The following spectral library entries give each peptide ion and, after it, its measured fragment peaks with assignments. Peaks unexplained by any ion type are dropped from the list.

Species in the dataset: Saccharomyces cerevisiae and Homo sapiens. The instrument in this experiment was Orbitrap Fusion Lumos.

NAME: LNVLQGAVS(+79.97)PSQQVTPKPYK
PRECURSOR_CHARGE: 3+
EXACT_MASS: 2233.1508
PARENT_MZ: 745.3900
# mz  Relative intensity  label
211.108  10  b2-NH3
226.155  7  PK internal
228.134  100  b2
242.150  10  LQ internal
310.175  7  y2
327.203  56  b3
407.229  28  y3
440.286  8  b4
632.377  36  y5
636.852  15  y11(2+)
671.363  10  y12-H3PO4(2+)
720.897  9  y13-H3PO4(2+)
721.395  13  y13-H3PO4(2+) iso1
733.424  23  y6
784.923  49  y15-H3PO4(2+)
832.494  10  y7
833.912  16  y15(2+)
848.954  11  y16-H3PO4(2+)
849.455  16  y16-H3PO4(2+) iso1
954.486  11  y17(2+)
960.550  12  y8
1175.638  7  y10
1272.692  19  y11
1273.696  20  y11 iso1
END
Reliability: near certain

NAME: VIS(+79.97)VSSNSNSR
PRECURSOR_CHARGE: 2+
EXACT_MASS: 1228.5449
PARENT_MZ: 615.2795
# mz  Relative intensity  label
185.165  71  a2
213.159  16  b2
282.181  23  b3-H3PO4
380.158  10  b3
381.249  13  b4-H3PO4
460.215  16  y9-H3PO4(2+)
516.756  14  y10-H3PO4(2+)
566.293  34  precursor-H3PO4(2+)
577.268  8  y5
664.300  27  y6
734.307  20  y7-NH3
751.332  100  y7
850.398  16  y8
919.423  48  y9-H3PO4
1017.401  32  y9
END
Reliability: near certain